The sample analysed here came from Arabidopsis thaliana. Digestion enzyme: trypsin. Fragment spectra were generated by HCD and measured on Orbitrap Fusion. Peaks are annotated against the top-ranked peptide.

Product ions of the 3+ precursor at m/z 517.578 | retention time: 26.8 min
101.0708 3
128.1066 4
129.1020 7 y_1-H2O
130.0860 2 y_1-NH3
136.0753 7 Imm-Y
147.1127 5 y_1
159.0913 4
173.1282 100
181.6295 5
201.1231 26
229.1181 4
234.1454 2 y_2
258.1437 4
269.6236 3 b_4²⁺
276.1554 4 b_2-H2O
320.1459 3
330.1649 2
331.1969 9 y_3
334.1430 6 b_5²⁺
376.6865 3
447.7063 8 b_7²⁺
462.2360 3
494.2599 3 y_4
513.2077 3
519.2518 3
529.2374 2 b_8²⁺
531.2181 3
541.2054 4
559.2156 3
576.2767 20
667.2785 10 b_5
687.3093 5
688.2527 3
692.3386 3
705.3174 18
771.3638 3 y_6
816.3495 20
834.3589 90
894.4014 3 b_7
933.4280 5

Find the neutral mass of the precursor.
The calculation (m/z − 1.00728) × 3 returns 1549.712 Da.

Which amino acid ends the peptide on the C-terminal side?
Lysine (K)

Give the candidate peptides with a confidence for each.
HRDEEINYYPSK
Match probability: 0.99

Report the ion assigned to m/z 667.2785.
That peak, m/z 667.2785, is b_5: the first 5 residues (HRDEE), charge 1+.

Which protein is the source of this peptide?
Catalase-3 (CAT3, Q42547), residues 385 to 396; number of other genes with the same peptide: 3.